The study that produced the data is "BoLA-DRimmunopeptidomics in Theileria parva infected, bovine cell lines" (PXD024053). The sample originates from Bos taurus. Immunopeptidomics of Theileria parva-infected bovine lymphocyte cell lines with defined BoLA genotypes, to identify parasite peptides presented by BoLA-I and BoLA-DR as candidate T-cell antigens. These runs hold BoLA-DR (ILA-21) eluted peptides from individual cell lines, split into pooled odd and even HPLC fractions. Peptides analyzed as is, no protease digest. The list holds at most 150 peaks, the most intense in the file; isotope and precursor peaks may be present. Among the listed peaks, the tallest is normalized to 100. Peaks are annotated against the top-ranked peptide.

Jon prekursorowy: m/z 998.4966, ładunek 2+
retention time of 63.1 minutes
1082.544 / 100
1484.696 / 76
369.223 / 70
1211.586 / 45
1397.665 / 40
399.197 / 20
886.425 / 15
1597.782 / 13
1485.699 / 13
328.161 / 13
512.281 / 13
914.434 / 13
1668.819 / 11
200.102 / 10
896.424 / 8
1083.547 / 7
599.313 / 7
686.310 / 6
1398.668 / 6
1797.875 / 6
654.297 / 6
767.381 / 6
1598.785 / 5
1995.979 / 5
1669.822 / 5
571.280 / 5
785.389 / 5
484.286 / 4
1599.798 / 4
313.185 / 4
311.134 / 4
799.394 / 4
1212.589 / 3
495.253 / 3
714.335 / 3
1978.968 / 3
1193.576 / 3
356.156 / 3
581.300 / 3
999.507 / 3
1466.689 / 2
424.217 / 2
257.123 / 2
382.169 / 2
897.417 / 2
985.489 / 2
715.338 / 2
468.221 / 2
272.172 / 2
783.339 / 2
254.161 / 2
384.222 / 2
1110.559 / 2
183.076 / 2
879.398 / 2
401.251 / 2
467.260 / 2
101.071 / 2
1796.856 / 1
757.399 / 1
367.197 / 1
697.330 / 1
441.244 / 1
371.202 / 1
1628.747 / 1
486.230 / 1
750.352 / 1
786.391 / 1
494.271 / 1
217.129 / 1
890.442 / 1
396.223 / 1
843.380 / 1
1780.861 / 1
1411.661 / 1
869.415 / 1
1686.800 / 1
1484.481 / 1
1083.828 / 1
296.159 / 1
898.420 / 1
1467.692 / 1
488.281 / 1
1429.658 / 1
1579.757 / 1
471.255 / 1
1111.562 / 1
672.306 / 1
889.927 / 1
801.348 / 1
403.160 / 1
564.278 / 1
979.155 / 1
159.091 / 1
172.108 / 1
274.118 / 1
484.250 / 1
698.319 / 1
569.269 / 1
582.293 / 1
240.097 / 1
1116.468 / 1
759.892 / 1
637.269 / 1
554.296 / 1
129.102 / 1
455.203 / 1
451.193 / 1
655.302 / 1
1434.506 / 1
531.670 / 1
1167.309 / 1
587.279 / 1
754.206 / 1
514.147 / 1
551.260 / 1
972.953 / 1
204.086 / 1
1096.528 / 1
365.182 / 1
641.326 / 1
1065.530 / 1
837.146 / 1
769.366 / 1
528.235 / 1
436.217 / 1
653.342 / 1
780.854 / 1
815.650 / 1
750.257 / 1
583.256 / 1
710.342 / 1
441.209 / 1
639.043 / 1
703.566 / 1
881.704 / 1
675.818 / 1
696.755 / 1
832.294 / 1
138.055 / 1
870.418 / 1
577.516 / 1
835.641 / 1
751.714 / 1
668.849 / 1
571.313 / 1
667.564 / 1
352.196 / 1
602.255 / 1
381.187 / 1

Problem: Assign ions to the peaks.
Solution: 272.172 (y2) | 369.223 (y3) | 484.250 (y4) | 571.280 (y5) | 686.310 (y6) | 799.394 (y7) | 886.425 (y8) | 985.489 (y9) | 1082.544 (y10) | 1211.586 (y11) | 1397.665 (y12) | 1484.696 (y13) | 1597.782 (y14) | 1668.819 (y15) | 200.102 (b2) | 328.161 (b3) | 399.197 (b4) | 512.281 (b5) | 599.313 (b6) | 785.389 (b7) | 914.434 (b8) | 1110.559 (b10) | 254.161 (y2-H2O) | 352.196 (y3-NH3) | 1193.576 (y11-H2O) | 1466.689 (y13-H2O) | 1579.757 (y14-H2O) | 183.076 (b2-NH3) | 311.134 (b3-NH3) | 381.187 (b4-H2O) | 382.169 (b4-NH3) | 494.271 (b5-H2O) | 495.253 (b5-NH3) | 581.300 (b6-H2O) | 767.381 (b7-H2O) | 896.424 (b8-H2O) | 172.108 (a2) | 371.202 (a4) | 484.286 (a5) | 757.399 (a7) | 1995.979 (prec) | 257.123 (int(QQ)) | 274.118 (int(SW)) | 313.185 (int(QAL)) | 403.160 (int(SWE)) | 441.244 (int(QQAL)) | 101.071 (immonium Q) | 159.091 (immonium W) | 786.391 (b7 iso1) | 1083.547 (y10 iso1) | 1111.562 (b10 iso1) | 1212.589 (y11 iso1) | 1398.668 (y12 iso1) | 1467.692 (y13-H2O iso1) | 1485.699 (y13 iso1) | 1598.785 (y14 iso1) | 1599.798 (y14 iso2) | 1669.822 (y15 iso1)

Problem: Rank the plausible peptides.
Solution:
  AQQALSWEPVSLDSDPRP - 0.99